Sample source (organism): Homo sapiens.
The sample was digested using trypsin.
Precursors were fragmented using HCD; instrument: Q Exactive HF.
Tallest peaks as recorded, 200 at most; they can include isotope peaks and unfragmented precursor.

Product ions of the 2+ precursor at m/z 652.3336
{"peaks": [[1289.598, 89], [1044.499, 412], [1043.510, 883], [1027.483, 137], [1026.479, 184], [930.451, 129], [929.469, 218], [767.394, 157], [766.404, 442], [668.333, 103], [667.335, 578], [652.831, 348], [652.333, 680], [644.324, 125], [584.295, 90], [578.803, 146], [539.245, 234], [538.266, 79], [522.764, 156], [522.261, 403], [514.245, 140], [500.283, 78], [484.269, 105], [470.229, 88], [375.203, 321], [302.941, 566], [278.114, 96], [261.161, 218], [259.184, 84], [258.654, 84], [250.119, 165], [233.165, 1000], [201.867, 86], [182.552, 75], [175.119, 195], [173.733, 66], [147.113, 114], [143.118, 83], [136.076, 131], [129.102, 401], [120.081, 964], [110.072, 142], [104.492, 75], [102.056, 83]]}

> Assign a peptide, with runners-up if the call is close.
FINYVKNCFR (99%)

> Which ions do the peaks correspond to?
immonium F (120.081), immonium Y (136.076), y1 (175.119), a2 (233.165), NY-CO internal (250.119), b2 (261.161), NY internal (278.114), b3 (375.203), y8++ (522.261), y8++ iso1 (522.764), b4 (538.266), y4 (539.245), y9++ (578.803), precursor++ (652.333), precursor++ iso1 (652.831), y5 (667.335), y5 iso1 (668.333), y6 (766.404), y7 (929.469), y8-NH3 (1026.479), y8-NH3 iso1 (1027.483), y8 (1043.510)

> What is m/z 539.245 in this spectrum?
The ion y4 gives the peak at m/z 539.245; it corresponds to the last 4 residues (NCFR), charge 1+.

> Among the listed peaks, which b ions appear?
b2, b3 and b4.

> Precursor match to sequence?
Calculated m/z 652.3344 implies an error of -1.3 ppm.